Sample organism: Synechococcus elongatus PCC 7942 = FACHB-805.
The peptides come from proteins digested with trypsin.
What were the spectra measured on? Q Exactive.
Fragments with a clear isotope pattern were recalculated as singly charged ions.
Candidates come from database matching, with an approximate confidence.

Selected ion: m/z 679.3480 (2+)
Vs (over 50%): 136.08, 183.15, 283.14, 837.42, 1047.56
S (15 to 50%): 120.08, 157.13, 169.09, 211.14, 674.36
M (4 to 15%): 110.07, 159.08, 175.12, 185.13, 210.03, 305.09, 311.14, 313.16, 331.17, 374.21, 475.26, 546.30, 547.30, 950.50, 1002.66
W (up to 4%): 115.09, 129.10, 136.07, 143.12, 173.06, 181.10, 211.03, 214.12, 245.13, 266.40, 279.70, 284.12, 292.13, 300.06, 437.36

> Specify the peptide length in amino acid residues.
Number of residues: 11.

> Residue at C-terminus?
It is arginine (R).

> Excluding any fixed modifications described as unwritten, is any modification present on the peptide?
No modification to report.

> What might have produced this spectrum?
YFPIYQATAQR
Posterior probability: 0.99

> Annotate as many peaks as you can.
120.08: imm. F | 136.08: imm. Y | 175.12: y1 | 183.15: internal-PI-CO | 211.14: internal-PI | 245.13: internal-FP | 283.14: a2 | 292.13: internal-YQ | 311.14: b2 | 374.21: y3 | 475.26: y4 | 546.30: y5 | 674.36: y6 | 837.42: y7 | 950.50: y8 | 1047.56: y9